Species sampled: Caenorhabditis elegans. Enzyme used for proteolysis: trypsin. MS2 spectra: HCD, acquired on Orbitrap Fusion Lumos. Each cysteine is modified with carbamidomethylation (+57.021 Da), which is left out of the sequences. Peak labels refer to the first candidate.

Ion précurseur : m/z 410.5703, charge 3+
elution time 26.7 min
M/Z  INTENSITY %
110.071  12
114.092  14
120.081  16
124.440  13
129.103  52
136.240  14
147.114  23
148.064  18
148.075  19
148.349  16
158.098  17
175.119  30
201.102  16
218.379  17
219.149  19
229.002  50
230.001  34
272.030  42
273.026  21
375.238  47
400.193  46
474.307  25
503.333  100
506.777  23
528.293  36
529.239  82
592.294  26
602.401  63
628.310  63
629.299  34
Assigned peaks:
147.114  y1 +K
503.333  y4 +SIR
602.401  y5 +V
400.193  b3 +RNE
529.239  b4 +E
628.310  b5 +V
129.103  y1-H2O
528.293  y9-H2O²⁺
Shortlist:
  RNEEVVSIRK, probability 0.99
Modifications: none
Chemical formula: C51H92N18O17
Calculated monoisotopic mass: 1228.6888 Da
Bonds covered: 5 of 9
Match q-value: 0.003
From protein: Importin subunit alpha-3 (ima-3, Q19969)
Location: 22-31
Taxon: Caenorhabditis elegans
Neutral mass: 1228.689 Da